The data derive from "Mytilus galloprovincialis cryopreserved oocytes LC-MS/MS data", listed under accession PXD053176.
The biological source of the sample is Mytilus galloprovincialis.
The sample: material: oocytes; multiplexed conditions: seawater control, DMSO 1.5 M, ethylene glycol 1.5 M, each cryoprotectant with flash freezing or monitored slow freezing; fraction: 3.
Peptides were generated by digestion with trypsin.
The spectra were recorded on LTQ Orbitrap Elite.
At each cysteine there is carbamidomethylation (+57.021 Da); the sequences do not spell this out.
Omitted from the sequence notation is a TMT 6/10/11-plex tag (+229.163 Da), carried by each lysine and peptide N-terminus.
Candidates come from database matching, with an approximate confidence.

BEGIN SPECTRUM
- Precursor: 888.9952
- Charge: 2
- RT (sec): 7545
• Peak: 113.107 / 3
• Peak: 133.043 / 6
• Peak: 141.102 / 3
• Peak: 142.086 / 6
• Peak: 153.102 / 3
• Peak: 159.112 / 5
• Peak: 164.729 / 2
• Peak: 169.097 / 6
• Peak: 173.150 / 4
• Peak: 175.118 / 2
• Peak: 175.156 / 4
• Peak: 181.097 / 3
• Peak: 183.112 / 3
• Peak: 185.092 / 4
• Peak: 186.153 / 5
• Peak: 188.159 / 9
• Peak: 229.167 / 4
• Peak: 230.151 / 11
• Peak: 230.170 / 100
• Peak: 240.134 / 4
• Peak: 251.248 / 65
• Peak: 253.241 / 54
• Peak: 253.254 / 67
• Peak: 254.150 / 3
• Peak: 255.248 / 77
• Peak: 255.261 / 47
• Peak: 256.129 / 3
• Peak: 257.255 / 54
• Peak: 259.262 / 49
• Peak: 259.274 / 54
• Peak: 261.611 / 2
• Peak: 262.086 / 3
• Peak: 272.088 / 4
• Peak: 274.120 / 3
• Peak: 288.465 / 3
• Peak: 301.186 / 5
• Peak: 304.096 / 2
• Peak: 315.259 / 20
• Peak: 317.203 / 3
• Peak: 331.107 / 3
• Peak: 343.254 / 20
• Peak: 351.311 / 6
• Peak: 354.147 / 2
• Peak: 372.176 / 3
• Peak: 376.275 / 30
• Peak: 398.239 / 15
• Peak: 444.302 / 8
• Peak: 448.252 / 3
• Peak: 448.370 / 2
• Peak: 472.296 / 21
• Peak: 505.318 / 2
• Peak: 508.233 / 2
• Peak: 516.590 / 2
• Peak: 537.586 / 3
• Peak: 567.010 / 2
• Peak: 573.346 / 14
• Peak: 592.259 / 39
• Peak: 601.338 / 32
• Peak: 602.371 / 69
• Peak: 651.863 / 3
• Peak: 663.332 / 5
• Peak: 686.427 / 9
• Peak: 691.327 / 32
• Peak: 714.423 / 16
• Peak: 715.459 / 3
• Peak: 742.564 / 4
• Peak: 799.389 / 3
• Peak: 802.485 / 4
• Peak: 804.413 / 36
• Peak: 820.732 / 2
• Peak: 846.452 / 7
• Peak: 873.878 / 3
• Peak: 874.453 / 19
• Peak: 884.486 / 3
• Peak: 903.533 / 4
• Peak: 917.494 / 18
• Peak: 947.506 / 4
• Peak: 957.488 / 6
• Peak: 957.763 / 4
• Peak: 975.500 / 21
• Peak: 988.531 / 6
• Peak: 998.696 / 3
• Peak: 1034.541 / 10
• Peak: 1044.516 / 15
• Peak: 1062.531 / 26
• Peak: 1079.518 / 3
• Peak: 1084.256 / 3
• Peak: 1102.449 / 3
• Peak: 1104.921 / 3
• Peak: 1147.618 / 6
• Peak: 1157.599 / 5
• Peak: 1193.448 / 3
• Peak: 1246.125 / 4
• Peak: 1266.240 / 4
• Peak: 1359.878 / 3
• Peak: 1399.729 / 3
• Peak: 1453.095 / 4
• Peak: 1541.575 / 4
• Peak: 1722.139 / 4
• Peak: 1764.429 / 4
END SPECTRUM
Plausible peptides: {"IEELCTSIPEK": "high, 99%"}
Mods: only the fixed ones | Error: +0.8 ppm | Share of listed intensity explained: 36% | Bond coverage: 10 of 10 | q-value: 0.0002 | Measured neutral mass: 1775.976 Da | Residues whose order the peaks leave open: none
Ions assigned:
133.043 immonium C(cam)
230.170 whole tag
315.259 a1
343.254 b1
372.176 internal EEL
376.275 y1
444.302 a2
472.296 b2
505.318 y2
573.346 a3
601.338 b3
602.371 y3
686.427 a4
714.423 b4
715.459 y4
802.485 y5
846.452 a5
874.453 b5
903.533 y6
947.506 a6
957.488 b6-H2O
975.500 b6
1034.541 a7
1044.516 b7-H2O
1062.531 b7
1157.599 b8-H2O